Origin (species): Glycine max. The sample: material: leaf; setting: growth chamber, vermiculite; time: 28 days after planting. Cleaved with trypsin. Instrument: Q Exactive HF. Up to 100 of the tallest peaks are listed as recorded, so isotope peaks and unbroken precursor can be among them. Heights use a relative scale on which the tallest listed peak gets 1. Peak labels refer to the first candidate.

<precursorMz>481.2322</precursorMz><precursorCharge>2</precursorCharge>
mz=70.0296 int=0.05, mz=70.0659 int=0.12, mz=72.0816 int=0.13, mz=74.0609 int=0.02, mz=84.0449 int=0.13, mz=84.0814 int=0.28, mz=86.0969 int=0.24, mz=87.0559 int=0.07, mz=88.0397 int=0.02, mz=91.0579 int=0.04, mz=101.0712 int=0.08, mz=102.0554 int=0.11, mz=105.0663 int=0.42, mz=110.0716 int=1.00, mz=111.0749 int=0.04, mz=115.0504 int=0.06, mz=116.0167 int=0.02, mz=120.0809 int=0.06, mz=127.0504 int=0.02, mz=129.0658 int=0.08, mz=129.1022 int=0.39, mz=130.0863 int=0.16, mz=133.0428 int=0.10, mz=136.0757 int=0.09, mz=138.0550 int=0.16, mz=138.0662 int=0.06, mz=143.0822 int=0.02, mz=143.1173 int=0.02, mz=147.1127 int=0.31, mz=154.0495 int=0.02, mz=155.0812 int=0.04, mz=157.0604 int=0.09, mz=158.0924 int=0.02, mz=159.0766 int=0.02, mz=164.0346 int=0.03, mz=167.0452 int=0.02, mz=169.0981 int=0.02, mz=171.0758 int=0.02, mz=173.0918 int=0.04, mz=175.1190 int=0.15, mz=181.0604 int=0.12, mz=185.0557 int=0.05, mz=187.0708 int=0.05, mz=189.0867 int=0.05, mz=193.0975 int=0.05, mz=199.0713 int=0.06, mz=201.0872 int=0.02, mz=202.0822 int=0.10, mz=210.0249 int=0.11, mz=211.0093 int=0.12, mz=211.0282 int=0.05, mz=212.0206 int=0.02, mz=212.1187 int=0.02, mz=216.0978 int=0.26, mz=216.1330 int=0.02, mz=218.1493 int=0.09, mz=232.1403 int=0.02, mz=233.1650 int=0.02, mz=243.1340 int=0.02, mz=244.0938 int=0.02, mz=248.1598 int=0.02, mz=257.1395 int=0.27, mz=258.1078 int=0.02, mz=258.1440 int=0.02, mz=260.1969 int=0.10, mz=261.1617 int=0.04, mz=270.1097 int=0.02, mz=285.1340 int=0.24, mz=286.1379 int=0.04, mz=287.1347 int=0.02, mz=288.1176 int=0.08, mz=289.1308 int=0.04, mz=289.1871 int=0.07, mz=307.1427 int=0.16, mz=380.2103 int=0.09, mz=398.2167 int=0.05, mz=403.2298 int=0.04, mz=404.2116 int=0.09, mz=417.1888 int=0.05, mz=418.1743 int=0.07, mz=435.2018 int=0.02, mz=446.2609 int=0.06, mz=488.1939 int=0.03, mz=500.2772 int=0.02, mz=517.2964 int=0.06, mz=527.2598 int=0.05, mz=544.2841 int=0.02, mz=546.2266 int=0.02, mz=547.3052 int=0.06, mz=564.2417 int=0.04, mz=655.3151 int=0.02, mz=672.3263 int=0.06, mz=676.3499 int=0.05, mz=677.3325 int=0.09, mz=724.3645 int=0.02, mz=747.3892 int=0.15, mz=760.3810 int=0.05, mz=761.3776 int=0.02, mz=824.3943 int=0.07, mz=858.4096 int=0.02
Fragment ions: y1 +K at 147.1127 | y2 +C[+57.0215] at 307.1427 | y3 +Q at 435.2018 | y4 +E at 564.2417 | y5 +I at 677.3325 | y6 +F at 824.3943 | b2 +HF at 285.1340 | b3 +I at 398.2167 | b4 +E at 527.2598 | b5 +Q at 655.3151 | y1-H2O at 129.1022 | y1-NH3 at 130.0863 | y2-H2O at 289.1308 | y3-H2O at 417.1888 | y3-NH3 at 418.1743 | y4-H2O at 546.2266 | b3-H2O at 380.2103 | a2 at 257.1395 | E-H2O immonium at 84.0449 | K-NH3 immonium at 84.0814 | L/I immonium at 86.0969 | Q immonium at 101.0712 | E immonium at 102.0554 | H immonium at 110.0716 | F immonium at 120.0809 | C(cam) immonium at 133.0428 | H immonium isotope at 111.0749 | a2 isotope at 258.1440 | b2 isotope at 286.1379
Candidates:
1. HFIEQC[+57.0215]K (99%)
Elemental formula: C42H64N12O12S; Intensity explained: 50%; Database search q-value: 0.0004; Observed mass: 960.450 Da
Probable second peptide in the scan: SQAETGEIK [z=2] - b2 at 216.0978 | y2 at 260.1969 | b3 at 287.1347 | y4 at 446.2609 | y5 at 547.3052 | y6 at 676.3499 | y7 at 747.3892